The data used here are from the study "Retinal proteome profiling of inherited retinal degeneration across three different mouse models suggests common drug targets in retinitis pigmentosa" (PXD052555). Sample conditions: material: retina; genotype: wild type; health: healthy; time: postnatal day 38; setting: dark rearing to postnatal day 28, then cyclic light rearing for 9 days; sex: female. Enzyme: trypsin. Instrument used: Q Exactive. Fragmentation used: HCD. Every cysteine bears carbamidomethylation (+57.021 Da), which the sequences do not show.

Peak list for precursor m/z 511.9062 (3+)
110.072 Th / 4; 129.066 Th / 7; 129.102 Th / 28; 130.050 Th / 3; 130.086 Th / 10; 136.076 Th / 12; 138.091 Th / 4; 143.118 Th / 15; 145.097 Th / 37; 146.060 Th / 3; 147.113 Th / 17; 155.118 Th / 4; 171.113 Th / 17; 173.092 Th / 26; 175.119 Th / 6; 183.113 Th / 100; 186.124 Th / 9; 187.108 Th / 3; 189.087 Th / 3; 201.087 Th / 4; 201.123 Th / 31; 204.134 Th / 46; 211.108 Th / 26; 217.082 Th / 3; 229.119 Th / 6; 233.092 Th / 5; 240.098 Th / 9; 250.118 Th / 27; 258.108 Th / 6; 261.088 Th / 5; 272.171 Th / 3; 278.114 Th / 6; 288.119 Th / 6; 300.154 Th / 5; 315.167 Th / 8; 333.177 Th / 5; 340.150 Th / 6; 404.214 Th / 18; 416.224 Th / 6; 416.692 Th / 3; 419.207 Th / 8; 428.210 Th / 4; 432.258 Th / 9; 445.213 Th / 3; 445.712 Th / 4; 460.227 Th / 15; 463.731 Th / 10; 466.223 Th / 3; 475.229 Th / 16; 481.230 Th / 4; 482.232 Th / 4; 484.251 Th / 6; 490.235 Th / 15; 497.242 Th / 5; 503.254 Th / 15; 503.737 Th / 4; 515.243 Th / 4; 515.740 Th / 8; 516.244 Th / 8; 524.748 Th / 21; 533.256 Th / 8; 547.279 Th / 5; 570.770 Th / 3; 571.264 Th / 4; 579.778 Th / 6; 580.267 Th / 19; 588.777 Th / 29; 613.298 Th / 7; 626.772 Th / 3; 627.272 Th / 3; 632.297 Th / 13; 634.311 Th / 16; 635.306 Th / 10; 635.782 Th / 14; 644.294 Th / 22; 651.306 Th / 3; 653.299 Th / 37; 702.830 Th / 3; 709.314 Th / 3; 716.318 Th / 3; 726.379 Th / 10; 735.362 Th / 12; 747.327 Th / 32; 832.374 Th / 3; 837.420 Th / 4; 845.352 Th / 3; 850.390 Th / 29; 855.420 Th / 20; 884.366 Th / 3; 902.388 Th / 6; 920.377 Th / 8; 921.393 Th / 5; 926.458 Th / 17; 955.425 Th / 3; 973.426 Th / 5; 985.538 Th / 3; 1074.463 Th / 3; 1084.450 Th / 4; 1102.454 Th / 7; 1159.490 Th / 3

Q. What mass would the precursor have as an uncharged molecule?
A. In daltons, 1532.697, from (m/z − 1.00728) × 3.

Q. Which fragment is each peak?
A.
147.11 → y1 +K
204.13 → y2 +G
333.18 → y3 +E
404.21 → y4 +A
533.26 → y5 +E
460.23 → y8^2+ +RET
524.75 → y9^2+ +E
588.78 → y10^2+ +Q
653.30 → y11^2+ +E
702.83 → y12^2+ +V
229.12 → b2 +EV
129.10 → y1-H2O
130.09 → y1-NH3
186.12 → y2-H2O
187.11 → y2-NH3
315.17 → y3-H2O
515.24 → y5-H2O
515.74 → y9-H2O^2+
579.78 → y10-H2O^2+
580.27 → y10-NH3^2+
644.29 → y11-H2O^2+
211.11 → b2-H2O
340.15 → b3-H2O
201.12 → a2
240.10 → internal-AEG-H2O
258.11 → internal-AEG
516.24 → internal-ERET

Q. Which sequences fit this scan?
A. EVEQERETEAEGK
Chance of being right: 99%
Apparently also in the isolation window: NYDESGSPR, charge 2, m/z 512.72; its peaks: y1 175.12, y2 272.17, b2 278.11, y4 416.22, y5 503.25, y6 632.30, y7 747.33